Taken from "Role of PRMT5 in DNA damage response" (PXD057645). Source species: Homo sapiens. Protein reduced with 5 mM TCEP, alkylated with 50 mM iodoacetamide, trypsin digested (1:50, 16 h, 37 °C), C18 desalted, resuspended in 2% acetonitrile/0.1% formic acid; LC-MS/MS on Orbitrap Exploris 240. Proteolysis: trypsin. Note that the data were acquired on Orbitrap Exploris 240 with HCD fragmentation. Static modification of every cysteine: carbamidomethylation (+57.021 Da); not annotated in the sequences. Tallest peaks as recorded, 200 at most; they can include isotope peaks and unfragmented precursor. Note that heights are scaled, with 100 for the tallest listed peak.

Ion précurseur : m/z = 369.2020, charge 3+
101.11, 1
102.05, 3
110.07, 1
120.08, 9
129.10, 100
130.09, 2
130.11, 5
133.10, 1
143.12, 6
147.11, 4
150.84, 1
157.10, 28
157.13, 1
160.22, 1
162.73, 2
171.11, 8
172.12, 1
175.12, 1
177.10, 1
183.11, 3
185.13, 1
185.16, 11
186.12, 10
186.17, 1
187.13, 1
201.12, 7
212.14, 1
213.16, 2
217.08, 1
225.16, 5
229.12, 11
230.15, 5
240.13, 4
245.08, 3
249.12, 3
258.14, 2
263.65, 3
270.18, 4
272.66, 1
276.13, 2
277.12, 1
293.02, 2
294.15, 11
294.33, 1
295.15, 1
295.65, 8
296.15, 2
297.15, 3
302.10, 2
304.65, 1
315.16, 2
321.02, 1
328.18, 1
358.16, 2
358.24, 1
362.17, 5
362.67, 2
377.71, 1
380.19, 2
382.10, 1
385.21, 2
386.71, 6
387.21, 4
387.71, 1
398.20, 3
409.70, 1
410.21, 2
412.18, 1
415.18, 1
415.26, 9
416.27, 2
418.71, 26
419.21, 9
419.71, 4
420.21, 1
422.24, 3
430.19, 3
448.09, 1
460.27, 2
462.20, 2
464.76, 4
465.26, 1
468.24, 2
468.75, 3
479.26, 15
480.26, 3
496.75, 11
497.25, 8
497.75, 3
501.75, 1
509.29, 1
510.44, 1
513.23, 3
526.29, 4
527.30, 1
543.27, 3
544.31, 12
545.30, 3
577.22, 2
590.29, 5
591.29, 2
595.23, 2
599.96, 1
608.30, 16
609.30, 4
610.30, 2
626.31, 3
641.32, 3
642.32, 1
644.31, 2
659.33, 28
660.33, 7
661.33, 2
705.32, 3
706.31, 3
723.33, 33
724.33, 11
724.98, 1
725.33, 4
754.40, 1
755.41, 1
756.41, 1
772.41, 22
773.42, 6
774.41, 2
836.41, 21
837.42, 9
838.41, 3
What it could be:
#1 IGVLDEGKM(ox)K (0.99)
PTMs: oxidation on M9
Molecular formula: C47H84N12O16S
Monoisotopic mass: 1104.5849 Da
Mass error: -0.7 ppm
Cleavages seen: 9 of 9
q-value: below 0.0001
Taxon: Homo sapiens
Neutral mass: 1104.584 Da
Residues whose order the peaks leave open: none
Fragment assignments: 147.11 [y_1] | 294.15 [y_2] | 422.24 [y_3] | 479.26 [y_4] | 240.13 [y_4++] | 608.30 [y_5] | 304.65 [y_5++] | 723.33 [y_6] | 362.17 [y_6++] | 836.41 [y_7] | 418.71 [y_7++] | 468.24 [y_8++] | 496.75 [y_9++] | 171.11 [b_2] | 270.18 [b_3] | 129.10 [y_1-H2O] | 130.09 [y_1-NH3] | 230.15 [y_2-CH4SO] | 276.13 [y_2-H2O] | 358.24 [y_3-CH4SO] | 415.26 [y_4-CH4SO] | 544.31 [y_5-CH4SO] | 590.29 [y_5-H2O] | 272.66 [y_5-CH4SO++] | 295.65 [y_5-H2O++] | 659.33 [y_6-CH4SO] | 705.32 [y_6-H2O] | 772.41 [y_7-CH4SO] | 386.71 [y_7-CH4SO++] | 409.70 [y_7-H2O++] | 464.76 [y_9-CH4SO++] | 143.12 [a_2] | 297.15 [int. EGK-H2O] | 302.10 [int. DEG] | 315.16 [int. EGK] | 328.18 [int. VLD] | 358.16 [int. LDE] | 385.21 [int. GVLD] | 415.18 [int. LDEG] | 430.19 [int. DEGK] | 462.20 [int. EGKM(ox)] | 101.11 [immonium K] | 102.05 [immonium E] | 130.11 [y_1-H2O isotope] | 172.12 [b_2 isotope] | 295.15 [y_2 isotope] | 296.15 [y_5-H2O++ isotope] | 362.67 [y_6++ isotope] | 387.21 [y_7-CH4SO++ isotope] | 387.71 [y_7-CH4SO++ 2nd isotope] | 416.27 [y_4-CH4SO isotope] | 419.21 [y_7++ isotope] | 419.71 [y_7++ 2nd isotope] | 420.21 [y_7++ 3rd isotope] | 465.26 [y_9-CH4SO++ isotope] | 480.26 [y_4 isotope] | 497.25 [y_9++ isotope] | 497.75 [y_9++ 2nd isotope] | 545.30 [y_5-CH4SO isotope] | 591.29 [y_5-H2O isotope] | 609.30 [y_5 isotope] | 610.30 [y_5 2nd isotope] | 660.33 [y_6-CH4SO isotope] | 661.33 [y_6-CH4SO 2nd isotope] | 706.31 [y_6-H2O isotope] | 724.33 [y_6 isotope] | 725.33 [y_6 2nd isotope] | 773.42 [y_7-CH4SO isotope] | 837.42 [y_7 isotope] | 838.41 [y_7 2nd isotope]